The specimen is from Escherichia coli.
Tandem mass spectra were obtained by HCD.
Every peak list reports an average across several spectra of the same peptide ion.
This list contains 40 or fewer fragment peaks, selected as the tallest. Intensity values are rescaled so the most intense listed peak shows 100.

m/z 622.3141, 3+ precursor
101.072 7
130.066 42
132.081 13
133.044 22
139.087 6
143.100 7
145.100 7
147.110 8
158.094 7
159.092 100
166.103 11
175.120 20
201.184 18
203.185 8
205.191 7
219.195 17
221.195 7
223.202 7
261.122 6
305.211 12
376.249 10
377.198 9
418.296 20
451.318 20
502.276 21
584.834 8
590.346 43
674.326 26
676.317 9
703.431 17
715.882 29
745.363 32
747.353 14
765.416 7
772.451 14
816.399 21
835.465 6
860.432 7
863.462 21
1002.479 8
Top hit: [iTRAQ8plex]-IGDLC[Carbamidomethyl]WAAGDQQAR, probability 99%
Modifications: an iTRAQ 8-plex tag on the N-terminus and carbamidomethylation on C5 | Molecular formula: C72[13C]7H125N24[15N]O25S | Intensity explained: 57% | Cleavages seen: 9 of 13 | Stretches of unproven order: G2-D3, G9-D10, Q11-A13
Interpreted peaks:
  175.120 y1
  502.276 y4
  674.326 y6
  745.363 y7
  816.399 y8
  1002.479 y9
  418.296 b1
  590.346 b3
  703.431 b4
  863.462 b5
  158.094 y1-NH3
  835.465 a5
  101.072 imm. Q
  133.044 imm. C(cam)
  159.092 imm. W
  305.211 whole tag